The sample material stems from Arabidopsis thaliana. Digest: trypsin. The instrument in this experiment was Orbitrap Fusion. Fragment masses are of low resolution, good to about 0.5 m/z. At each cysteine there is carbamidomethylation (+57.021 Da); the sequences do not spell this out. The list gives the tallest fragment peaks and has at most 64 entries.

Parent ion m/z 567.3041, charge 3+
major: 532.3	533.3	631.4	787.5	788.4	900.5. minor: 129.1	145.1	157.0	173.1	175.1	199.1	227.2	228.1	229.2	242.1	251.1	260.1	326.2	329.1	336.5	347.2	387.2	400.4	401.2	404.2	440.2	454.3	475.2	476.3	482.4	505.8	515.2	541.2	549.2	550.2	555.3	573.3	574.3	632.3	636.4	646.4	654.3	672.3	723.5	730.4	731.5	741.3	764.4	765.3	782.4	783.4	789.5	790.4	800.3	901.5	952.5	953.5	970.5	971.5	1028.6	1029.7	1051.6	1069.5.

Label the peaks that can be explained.
a2 145.1; b2 173.1; y1 175.1; b3-H2O 242.1; b3 260.1; y4-NH3 387.2; y4 404.2; y5 475.2; y5 iso1 476.3; y6 532.3; y6 iso1 533.3; b6 573.3; b6 iso1 574.3; y7 631.4; y7 iso1 632.3; b7-H2O 654.3; b7 672.3; y8 730.4; y8 iso1 731.5; y16²⁺ 764.4; b8-H2O 782.4; y9 787.5; y9 iso1 788.4; b8 800.3; y10 900.5; y10 iso1 901.5; b10-H2O 952.5; b10-NH3 953.5; b10 970.5; b10 iso1 971.5; y11 1028.6; y11 iso1 1029.7; b11 1069.5

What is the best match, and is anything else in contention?
TASSPEVQIGVVGAGTAR
Match confidence: 99%

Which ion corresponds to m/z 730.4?
m/z 730.4 is assigned as y8, that is, the last 8 residues (VVGAGTAR), charge 1+.